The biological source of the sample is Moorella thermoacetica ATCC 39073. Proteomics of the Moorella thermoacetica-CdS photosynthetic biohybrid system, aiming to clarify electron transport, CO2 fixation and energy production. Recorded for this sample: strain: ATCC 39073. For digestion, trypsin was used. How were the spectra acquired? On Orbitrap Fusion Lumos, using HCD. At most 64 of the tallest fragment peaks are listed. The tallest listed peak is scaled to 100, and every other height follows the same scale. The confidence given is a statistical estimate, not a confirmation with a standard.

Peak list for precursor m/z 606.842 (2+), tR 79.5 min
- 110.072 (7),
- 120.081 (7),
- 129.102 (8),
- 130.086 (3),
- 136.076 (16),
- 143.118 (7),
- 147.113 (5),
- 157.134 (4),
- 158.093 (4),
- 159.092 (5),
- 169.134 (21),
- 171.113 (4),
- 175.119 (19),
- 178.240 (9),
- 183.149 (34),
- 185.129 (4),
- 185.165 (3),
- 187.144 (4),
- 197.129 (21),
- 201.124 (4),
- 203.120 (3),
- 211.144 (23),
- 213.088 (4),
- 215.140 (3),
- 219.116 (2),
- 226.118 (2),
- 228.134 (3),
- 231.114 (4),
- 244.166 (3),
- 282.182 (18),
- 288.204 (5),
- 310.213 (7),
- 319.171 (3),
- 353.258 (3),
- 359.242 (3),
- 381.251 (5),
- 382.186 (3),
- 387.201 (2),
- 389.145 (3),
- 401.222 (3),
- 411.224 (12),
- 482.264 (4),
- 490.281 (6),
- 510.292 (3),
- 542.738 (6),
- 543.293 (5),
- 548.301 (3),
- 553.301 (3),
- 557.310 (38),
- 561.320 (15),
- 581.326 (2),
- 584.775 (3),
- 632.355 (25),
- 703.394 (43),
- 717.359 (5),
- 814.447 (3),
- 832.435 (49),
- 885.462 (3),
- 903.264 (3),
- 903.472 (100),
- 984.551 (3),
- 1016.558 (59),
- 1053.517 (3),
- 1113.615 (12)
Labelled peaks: 157.13: int LA-CO | 158.09: y1-NH3 | 169.13: a2 | 175.12: y1 | 183.15: int PL-CO | 185.13: int LA | 197.13: b2 | 211.14: int PL | 282.18: int PLA | 288.20: y2 | 310.21: b3 | 353.26: a4 | 359.24: y3 | 381.25: b4 | 411.22: int PLAE | 482.26: int PLAEA | 490.28: y4 | 510.29: b5 | 548.30: y11-H2O(2+) | 553.30: int PLAEAA | 557.31: y11(2+) | 561.32: y5 | 581.33: b6 | 632.36: y6 | 703.39: y7 | 832.44: y8 | 885.46: y9-H2O | 903.47: y9 | 1016.56: y10 | 1113.62: y11
Proposed peptide: VPLAEAAAMALR 0.99
Modified residues: none | Molecular formula: C53H93N15O15S | Calculated monoisotopic mass: 1211.6696 Da | Intensity explained: 78% | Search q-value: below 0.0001 | Neutral mass: 1211.669 Da | Order taken from the database: none